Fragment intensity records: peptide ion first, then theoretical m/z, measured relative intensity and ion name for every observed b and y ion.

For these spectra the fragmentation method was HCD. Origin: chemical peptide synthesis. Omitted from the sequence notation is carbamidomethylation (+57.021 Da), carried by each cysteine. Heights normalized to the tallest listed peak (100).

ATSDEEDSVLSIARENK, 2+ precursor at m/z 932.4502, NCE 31
147.113 8 y(1)
173.092 14 b(2)
260.124 2 b(3)
261.156 19 y(2)
375.151 11 b(4)
390.198 2 y(3)
504.194 12 b(5)
546.299 19 y(4)
558.822 5 y(10)(2+)
616.336 3 y(11)(2+)
617.337 50 y(5)
633.236 11 b(6)
680.857 10 y(12)(2+)
730.421 27 y(6)
745.378 27 y(13)(2+)
748.263 17 b(7)
802.892 19 y(14)(2+)
817.453 95 y(7)
835.295 12 b(8)
846.408 32 y(15)(2+)
896.932 17 y(16)(2+)
930.537 100 y(8)
934.364 10 b(9)
1029.605 29 y(9)
1047.448 3 b(10)
1116.637 52 y(10)
1231.664 37 y(11)
1360.707 24 y(12)
1474.702 2 b(14)
1489.749 9 y(13)
1603.745 2 b(15)
1604.776 6 y(14)
1691.808 2 y(15)
1717.787 2 b(16)

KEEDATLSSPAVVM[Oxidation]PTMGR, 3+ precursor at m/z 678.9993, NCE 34
175.119 100 y(1)
232.140 5 y(2)
354.662 11 y(6)(2+)
387.187 8 b(3)
464.229 7 y(4)
537.775 6 y(10)(2+)
561.281 90 y(5)
674.299 13 b(6)
708.317 23 y(6)
787.383 14 b(7)
807.385 27 y(7)
906.454 11 y(8)
961.447 18 b(9)
977.491 11 y(9)
1058.500 8 b(10)
1129.537 18 b(11)
1228.606 11 b(12)

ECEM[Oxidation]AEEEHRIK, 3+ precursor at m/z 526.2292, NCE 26
147.113 2 y(1)
260.197 1 y(2)
277.182 3 y(4)(2+)
290.081 6 b(2)
341.703 4 y(5)(2+)
406.225 13 y(6)(2+)
416.298 2 y(3)
419.123 1 b(3)
470.746 20 y(7)(2+)
506.265 72 y(8)(2+)
553.357 3 y(4)
579.782 57 y(9)(2+)
644.304 100 y(10)(2+)
682.399 2 y(5)
715.787 4 b(11)(2+)
724.319 8 y(11)(2+)
766.238 1 b(6)
811.442 2 y(6)
1011.522 1 y(8)

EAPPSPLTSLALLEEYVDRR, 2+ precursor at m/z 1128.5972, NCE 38
175.119 86 y(1)
201.087 20 b(2)
298.140 5 b(3)
331.220 91 y(2)
708.379 10 y(5)
732.396 6 y(12)(2+)
782.920 5 y(13)(2+)
837.421 10 y(6)
887.989 36 y(15)(2+)
931.505 5 y(16)(2+)
980.031 22 y(17)(2+)
1028.557 100 y(18)(2+)
1064.076 33 y(19)(2+)
1064.562 31 b(11)

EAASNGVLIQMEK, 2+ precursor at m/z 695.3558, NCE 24
147.113 8 y(1)
201.087 21 b(2)
272.124 15 b(3)
276.155 10 y(2)
359.156 6 b(4)
407.196 23 y(3)
473.199 5 b(5)
516.281 2 y(9)(2+)
530.221 2 b(6)
535.254 52 y(4)
559.797 5 y(10)(2+)
595.316 12 y(11)(2+)
629.289 6 b(7)
630.834 3 y(12)(2+)
648.339 41 y(5)
742.373 5 b(8)
761.423 100 y(6)
855.457 5 b(9)
860.491 18 y(7)
917.512 59 y(8)
983.516 3 b(10)
1031.555 34 y(9)
1114.556 1 b(11)
1118.587 42 y(10)
1189.625 24 y(11)
1243.599 2 b(12)

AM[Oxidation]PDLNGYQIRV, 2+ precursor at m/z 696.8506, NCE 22
219.080 37 b(2)
274.187 4 y(2)
387.271 2 y(3)
431.159 1 b(4)
515.330 3 y(4)
544.244 5 b(5)
587.814 100 y(10)(2+)
638.311 3 b(11)(2+)
658.286 2 b(6)
661.332 3 y(11)(2+)
678.393 9 y(5)
735.415 5 y(6)
849.458 8 y(7)
878.371 1 b(8)
962.542 4 y(8)
1006.430 1 b(9)
1077.569 1 y(9)
1119.514 1 b(10)
1174.621 58 y(10)

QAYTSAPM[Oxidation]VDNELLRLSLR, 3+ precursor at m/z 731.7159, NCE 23
175.119 1 y(1)
200.103 14 b(2)
363.166 9 b(3)
464.214 3 b(4)
557.341 2 y(9)(2+)
614.854 3 y(10)(2+)
622.283 1 b(6)
786.432 100 y(13)(2+)
821.951 26 y(14)(2+)
865.467 39 y(15)(2+)
915.991 32 y(16)(2+)
997.522 40 y(17)(2+)
1033.041 6 y(18)(2+)

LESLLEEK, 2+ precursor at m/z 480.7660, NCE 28
147.113 2 y(1)
243.134 40 b(2)
276.155 9 y(2)
330.166 5 b(3)
405.198 6 y(3)
443.250 4 b(4)
518.282 12 y(4)
631.366 7 y(5)
685.377 1 b(6)
718.398 100 y(6)
847.441 30 y(7)

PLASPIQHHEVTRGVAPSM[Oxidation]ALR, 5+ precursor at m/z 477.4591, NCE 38
175.119 96 y(1)
211.144 82 b(2)
282.181 36 b(3)
288.203 40 y(2)
359.240 100 y(3)
369.213 90 b(4)
466.266 28 b(5)
506.276 24 y(4)
508.607 6 b(14)(3+)
513.940 7 y(14)(3+)
537.298 5 y(10)(2+)
541.630 14 b(15)(3+)
565.309 14 b(16)(3+)
593.308 20 y(5)
637.356 6 y(12)(2+)
672.358 13 y(18)(3+)
690.360 13 y(6)
701.877 12 y(13)(2+)
761.397 7 y(7)
770.407 24 y(14)(2+)
844.468 8 b(8)

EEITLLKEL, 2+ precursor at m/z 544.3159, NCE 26
132.102 14 y(1)
259.092 59 b(2)
261.145 5 y(2)
308.207 1 y(5)(2+)
358.731 7 y(6)(2+)
372.177 10 b(3)
389.239 60 y(3)
415.273 11 y(7)(2+)
473.224 8 b(4)
478.769 2 b(8)(2+)
502.324 68 y(4)
586.308 6 b(5)
615.408 51 y(5)
699.392 3 b(6)
716.455 100 y(6)
827.487 2 b(7)
829.539 41 y(7)
956.530 7 b(8)

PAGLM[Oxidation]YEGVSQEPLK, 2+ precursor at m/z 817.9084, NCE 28
147.113 46 y(1)
169.097 36 b(2)
226.119 61 b(3)
260.197 11 y(2)
339.203 44 b(4)
357.250 90 y(3)
486.238 39 b(5)
648.811 18 y(11)(2+)
649.301 37 b(6)
701.383 70 y(6)
733.863 16 y(13)(2+)
769.382 30 y(14)(2+)
778.344 38 b(7)
857.473 100 y(8)
934.434 38 b(9)
986.515 59 y(9)
1149.579 94 y(10)
1278.567 45 b(12)
1296.614 55 y(11)
1466.720 32 y(13)

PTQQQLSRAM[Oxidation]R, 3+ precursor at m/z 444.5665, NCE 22
175.119 1 y(1)
199.108 19 b(2)
318.666 3 y(5)(2+)
327.166 2 b(3)
375.208 4 y(6)(2+)
393.191 1 y(3)
439.237 30 y(7)(2+)
455.225 2 b(4)
470.254 1 b(8)(2+)
503.267 23 y(8)(2+)
505.773 1 b(9)(2+)
567.296 98 y(9)(2+)
579.290 2 b(10)(2+)
583.283 2 b(5)
617.820 100 y(10)(2+)
696.367 1 b(6)

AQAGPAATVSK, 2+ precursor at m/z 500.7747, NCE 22
147.113 3 y(1)
200.103 70 b(2)
234.145 3 y(2)
271.140 22 b(3)
328.162 7 b(4)
434.261 4 y(4)
465.256 7 y(10)(2+)
673.388 21 y(7)
730.409 41 y(8)
801.446 100 y(9)